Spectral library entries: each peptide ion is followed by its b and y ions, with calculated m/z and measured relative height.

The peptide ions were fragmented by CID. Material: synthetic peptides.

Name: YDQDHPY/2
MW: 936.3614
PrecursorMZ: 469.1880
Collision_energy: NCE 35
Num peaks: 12
182.081 8 y(1)
279.098 79 b(2)
330.143 4 y(5) 2+
378.651 3 b(6) 2+
387.656 4 y(6) 2+
407.156 8 b(3)
416.193 9 y(3)
522.183 4 b(4)
531.220 26 y(4)
659.278 100 y(5)
756.295 5 b(6)
774.305 33 y(6)

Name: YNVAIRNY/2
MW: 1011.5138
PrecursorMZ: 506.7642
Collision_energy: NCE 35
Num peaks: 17
182.081 7 y(1)
278.114 76 b(2)
296.124 7 y(2)
359.206 2 b(6) 2+
368.211 3 y(6) 2+
377.182 40 b(3)
416.227 8 b(7) 2+
425.233 4 y(7) 2+
448.219 18 b(4)
452.225 42 y(3)
561.303 12 b(5)
565.309 46 y(4)
636.346 100 y(5)
717.404 12 b(6)
735.415 55 y(6)
831.447 10 b(7)
849.458 5 y(7)

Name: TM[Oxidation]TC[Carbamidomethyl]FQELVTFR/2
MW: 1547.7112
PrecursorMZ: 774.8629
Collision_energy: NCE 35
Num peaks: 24
249.090 12 b(2)
322.187 16 y(2)
350.138 6 b(3)
382.719 1 y(6) 2+
423.235 100 y(3)
510.169 6 b(4)
520.282 1 y(8) 2+
522.303 44 y(4)
600.298 2 y(9) 2+
635.388 25 y(5)
650.821 9 y(10) 2+
657.237 8 b(5)
724.339 8 y(11) 2+
764.430 21 y(6)
785.296 4 b(6)
892.489 32 y(7)
914.338 7 b(7)
1027.422 17 b(8)
1039.557 35 y(8)
1126.491 49 b(9)
1199.588 24 y(9)
1227.538 7 b(10)
1300.635 80 y(10)
1374.607 5 b(11)

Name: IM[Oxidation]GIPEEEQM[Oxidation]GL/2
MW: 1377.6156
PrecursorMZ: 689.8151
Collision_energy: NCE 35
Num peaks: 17
261.127 7 b(2)
318.148 8 b(3)
336.159 4 y(3)
431.232 52 b(4)
464.217 5 y(4)
528.285 4 b(5)
593.260 11 y(5)
657.328 52 b(6)
722.303 7 y(6)
786.370 9 b(7)
851.345 3 y(7)
915.413 7 b(8)
948.398 100 y(8)
1043.471 5 b(9)
1118.503 6 y(10)
1190.507 4 b(10)
1247.528 1 b(11)

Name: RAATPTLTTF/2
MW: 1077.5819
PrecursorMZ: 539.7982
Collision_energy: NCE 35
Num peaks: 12
166.086 14 y(1)
267.134 59 y(2)
368.182 32 y(3)
400.230 32 b(4)
406.735 18 b(8) 2+
457.259 59 b(9) 2+
481.266 5 y(4)
598.331 9 b(6)
679.366 27 y(6)
711.415 68 b(7)
812.462 100 b(8)
913.510 36 b(9)

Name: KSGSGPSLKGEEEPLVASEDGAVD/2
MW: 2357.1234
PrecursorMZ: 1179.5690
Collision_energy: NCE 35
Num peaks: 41
514.262 2 b(6)
579.293 1 b(12) 2+
601.294 2 b(7)
605.241 1 y(6)
692.273 4 y(7)
714.378 10 b(8)
748.883 1 b(15) 2+
763.310 8 y(8)
798.417 12 b(16) 2+
822.884 2 y(16) 2+
833.936 5 b(17) 2+
842.473 18 b(9)
862.379 5 y(9)
877.452 5 b(18) 2+
899.495 3 b(10)
922.942 1 y(18) 2+
941.973 8 b(19) 2+
971.468 1 y(19) 2+
975.463 1 y(10)
999.487 98 b(20) 2+
1027.997 3 b(21) 2+
1028.537 15 b(11)
1063.516 51 b(22) 2+
1072.005 5 y(22) 2+
1072.516 26 y(11)
1113.050 100 b(23) 2+
1115.521 4 y(23) 2+
1157.580 9 b(12)
1201.558 2 y(12)
1286.622 46 b(13)
1330.601 2 y(13)
1383.675 4 b(14)
1496.759 14 b(15)
1516.665 6 y(15)
1595.828 41 b(16)
1644.760 5 y(16)
1666.865 21 b(17)
1753.897 3 b(18)
1757.844 1 y(17)
1882.939 1 b(19)
1998.950 2 y(20)

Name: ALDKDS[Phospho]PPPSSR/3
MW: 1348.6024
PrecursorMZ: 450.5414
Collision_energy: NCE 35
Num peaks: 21
175.119 3 y(1)
185.128 13 b(2)
223.622 2 y(4) 2+
262.151 2 y(2)
272.148 5 y(5) 2+
300.155 1 b(3)
320.674 7 y(6) 2+
349.183 2 y(3)
355.641 16 b(6) 2+
404.168 21 b(7) 2+
428.250 9 b(4)
446.236 7 y(4)
501.221 1 b(9) 2+
525.734 7 y(9) 2+
543.277 7 b(5)
544.737 5 b(10) 2+
583.248 100 y(10) 2+
588.253 3 b(11) 2+
639.790 6 y(11) 2+
640.341 7 y(6)
710.276 3 b(6)

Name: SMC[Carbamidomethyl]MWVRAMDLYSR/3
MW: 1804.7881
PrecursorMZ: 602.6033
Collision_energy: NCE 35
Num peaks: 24
219.080 5 b(2)
262.151 1 y(2)
379.110 4 b(3)
425.214 6 y(3)
476.204 2 b(7) 2+
506.256 17 y(8) 2+
510.151 3 b(4)
511.722 7 b(8) 2+
538.298 8 y(4)
555.790 13 y(9) 2+
577.242 7 b(9) 2+
634.756 6 b(10) 2+
648.830 10 y(10) 2+
653.325 15 y(5)
691.298 5 b(11) 2+
696.230 2 b(5)
714.350 27 y(11) 2+
772.829 3 b(12) 2+
784.366 4 y(6)
794.365 100 y(12) 2+
795.299 39 b(6)
816.346 1 b(13) 2+
855.403 3 y(7)
1022.437 2 b(8)